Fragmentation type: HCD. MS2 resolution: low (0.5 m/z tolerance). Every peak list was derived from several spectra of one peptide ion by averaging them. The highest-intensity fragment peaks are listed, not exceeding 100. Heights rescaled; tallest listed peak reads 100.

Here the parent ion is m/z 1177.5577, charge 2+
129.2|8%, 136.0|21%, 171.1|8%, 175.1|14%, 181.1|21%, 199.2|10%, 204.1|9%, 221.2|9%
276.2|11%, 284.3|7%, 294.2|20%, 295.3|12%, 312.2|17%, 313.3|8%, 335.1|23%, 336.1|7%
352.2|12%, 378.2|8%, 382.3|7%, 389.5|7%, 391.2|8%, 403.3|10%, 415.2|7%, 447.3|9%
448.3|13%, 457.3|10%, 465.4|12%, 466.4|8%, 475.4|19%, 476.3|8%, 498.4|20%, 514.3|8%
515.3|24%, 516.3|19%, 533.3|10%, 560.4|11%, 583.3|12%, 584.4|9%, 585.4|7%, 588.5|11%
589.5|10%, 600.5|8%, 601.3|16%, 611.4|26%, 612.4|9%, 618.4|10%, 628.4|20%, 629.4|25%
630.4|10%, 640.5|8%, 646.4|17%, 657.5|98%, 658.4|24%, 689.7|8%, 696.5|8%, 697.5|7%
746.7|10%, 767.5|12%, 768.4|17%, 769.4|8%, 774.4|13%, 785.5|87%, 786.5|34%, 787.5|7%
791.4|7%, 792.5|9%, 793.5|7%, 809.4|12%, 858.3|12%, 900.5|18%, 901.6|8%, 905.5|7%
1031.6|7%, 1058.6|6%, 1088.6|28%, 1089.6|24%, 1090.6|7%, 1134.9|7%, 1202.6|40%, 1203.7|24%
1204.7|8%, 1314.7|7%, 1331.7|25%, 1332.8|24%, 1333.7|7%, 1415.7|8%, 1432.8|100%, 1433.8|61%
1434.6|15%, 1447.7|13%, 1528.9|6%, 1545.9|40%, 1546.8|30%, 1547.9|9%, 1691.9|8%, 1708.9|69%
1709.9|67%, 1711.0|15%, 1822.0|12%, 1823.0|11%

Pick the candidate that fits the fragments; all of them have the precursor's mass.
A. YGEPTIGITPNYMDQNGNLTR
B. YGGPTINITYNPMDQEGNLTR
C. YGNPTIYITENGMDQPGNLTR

Selected: C, YGNPTIYITENGMDQPGNLTR. The b and y ion matches total 6 for A, 9 for B and 21 for C.

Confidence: 99%
Annotated peaks: 175.1 = y1, 276.2 = y2, 389.5 = y3, 560.4 = y5, 657.5 = y6, 785.5 = y7, 900.5 = y8, 1031.6 = y9, 1088.6 = y10, 1202.6 = y11, 1331.7 = y12, 1432.8 = y13, 1545.9 = y14, 1708.9 = y15, 1822.0 = y16, 221.2 = b2, 335.1 = b3, 533.3 = b5, 646.4 = b6, 809.4 = b7, 640.5 = y6-NH3, 767.5 = y7-H2O, 768.4 = y7-NH3, 1314.7 = y12-NH3, 1415.7 = y13-NH3, 1691.9 = y15-NH3, 1058.6 = y19-H2O^2+, 415.2 = b4-NH3, 515.3 = b5-H2O, 628.4 = b6-H2O, 629.4 = b6-NH3, 791.4 = b7-H2O, 792.5 = b7-NH3, 905.5 = b8-NH3, 618.4 = a6, 630.4 = b6-NH3 iso1, 658.4 = y6 iso1, 769.4 = y7-NH3 iso1, 786.5 = y7 iso1, 901.6 = y8 iso1, 1089.6 = y10 iso1, 1203.7 = y11 iso1, 1332.8 = y12 iso1, 1433.8 = y13 iso1, 1546.8 = y14 iso1, 1709.9 = y15 iso1, 1823.0 = y16 iso1